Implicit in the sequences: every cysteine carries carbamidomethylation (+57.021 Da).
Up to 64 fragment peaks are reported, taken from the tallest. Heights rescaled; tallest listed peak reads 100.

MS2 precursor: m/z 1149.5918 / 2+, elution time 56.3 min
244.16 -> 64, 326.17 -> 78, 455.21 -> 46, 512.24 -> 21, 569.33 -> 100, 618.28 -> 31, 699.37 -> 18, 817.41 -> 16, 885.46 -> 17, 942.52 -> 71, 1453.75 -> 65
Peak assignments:
y2 244.16
internal PID 326.17
internal PIDE 455.21
y5 569.33
internal PIDEY 618.28
y8 942.52
y12 1453.75
Peptide matches:
1) AGVPIDEYPWEVPYLPIDPK | 60%
Measured neutral mass: 2297.169 Da

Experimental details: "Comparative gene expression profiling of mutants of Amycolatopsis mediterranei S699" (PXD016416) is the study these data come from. organism=Amycolatopsis mediterranei S699. Sample conditions: material: cells. Digested with trypsin. Acquired on Q Exactive.